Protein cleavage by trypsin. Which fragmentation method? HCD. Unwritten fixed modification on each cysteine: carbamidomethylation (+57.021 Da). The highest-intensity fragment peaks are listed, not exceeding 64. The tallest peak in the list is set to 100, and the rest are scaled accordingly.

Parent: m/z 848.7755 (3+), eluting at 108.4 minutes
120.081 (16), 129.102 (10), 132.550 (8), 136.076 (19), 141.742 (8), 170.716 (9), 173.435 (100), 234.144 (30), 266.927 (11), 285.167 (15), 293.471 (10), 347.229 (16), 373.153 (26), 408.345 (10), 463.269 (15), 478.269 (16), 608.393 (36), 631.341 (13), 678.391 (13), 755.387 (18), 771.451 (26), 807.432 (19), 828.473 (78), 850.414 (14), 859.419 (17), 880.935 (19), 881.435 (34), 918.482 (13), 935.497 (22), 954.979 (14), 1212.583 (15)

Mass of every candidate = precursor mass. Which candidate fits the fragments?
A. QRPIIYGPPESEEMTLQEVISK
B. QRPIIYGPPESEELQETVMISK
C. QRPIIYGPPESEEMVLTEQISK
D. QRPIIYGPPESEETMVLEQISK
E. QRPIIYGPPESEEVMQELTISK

B, peptide QRPIIYGPPESEELQETVMISK. Per candidate, the matched b and y ions number 7 for A, 11 for B, 7 for C, 7 for D and 7 for E.

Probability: 99%
Fragment assignments: 129.102: y1-18 | 136.076: Imm-Y | 234.144: y2 | 285.167: b2 | 347.229: y3 | 463.269: b8(2+) | 478.269: y4 | 608.393: b5 | 678.391: y6 | 771.451: b6 | 807.432: y7 | 828.473: b7 | 850.414: y15-17(2+) | 935.497: y8